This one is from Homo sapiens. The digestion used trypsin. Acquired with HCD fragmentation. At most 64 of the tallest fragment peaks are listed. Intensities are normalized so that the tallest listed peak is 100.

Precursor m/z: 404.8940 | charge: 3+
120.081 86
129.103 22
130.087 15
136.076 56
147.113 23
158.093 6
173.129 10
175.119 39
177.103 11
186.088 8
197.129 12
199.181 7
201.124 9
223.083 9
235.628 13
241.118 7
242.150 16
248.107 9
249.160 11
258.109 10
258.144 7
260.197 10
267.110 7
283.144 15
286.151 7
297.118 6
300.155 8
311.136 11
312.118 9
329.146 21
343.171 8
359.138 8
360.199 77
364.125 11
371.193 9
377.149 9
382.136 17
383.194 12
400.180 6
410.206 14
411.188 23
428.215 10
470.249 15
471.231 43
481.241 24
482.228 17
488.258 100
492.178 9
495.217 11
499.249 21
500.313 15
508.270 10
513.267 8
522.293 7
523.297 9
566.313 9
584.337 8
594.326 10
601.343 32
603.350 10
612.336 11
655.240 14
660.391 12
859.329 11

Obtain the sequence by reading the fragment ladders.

A precursor at m/z 404.8940 with charge 3+ means a neutral mass of 1211.660 Da.

y series | from C-terminus | start H2O + H+ (19.018):
y1 175.119: +156.101 = R
y3 360.199: +185.080 = a gap that may be A + N, or G + Q (this step gives no order)
y4 488.258: +128.059 = Q
y5 601.343: +113.085 = L/I
From: last y ion; to: whole peptide (MH+); difference: 611.32 = a stretch of undetermined residues

b fragments, read from the N-terminus, starting with one proton (1.007):
b2 258.109: +257.102 = a gap that may be A + W, or C(+57.02) + P, or E + Q (this step gives no order)
b3 329.146: +71.037 = A
b4 428.215: +99.069 = V
b5 499.249: +71.034 = A
b6 612.336: +113.087 = L/I

Partial sequence: {257.102}AVALLQ{185.080}R. Leu and Ile weigh the same, so both are written L.

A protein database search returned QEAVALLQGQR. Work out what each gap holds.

257.102: QE, 257.101 by calculation
185.080: GQ, 185.080 by calculation
The whole peptide comes to 1211.662 Da, against 1211.660 measured.

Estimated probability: 99%
Explained peaks: 488.258: y(4); 360.199: y(3); 471.231: y(4)-17; 175.119: y(1); 601.343: y(5); 481.241: b(5)-18; 411.188: b(4)-17; 499.249: b(5); 329.146: b(3); 482.228: b(5)-17; 242.150: internal-LQ; 470.249: y(4)-18; 410.206: b(4)-18; 311.136: b(3)-18; 612.336: b(6); 428.215: b(4); 594.326: b(6)-18; 258.109: b(2); 312.118: b(3)-17; 371.193: internal-EAVA; 584.337: a(6); 300.155: internal-EAV; 186.088: internal-QG; 343.171: y(3)-17; 286.151: y(2)-17; 158.093: y(1)-17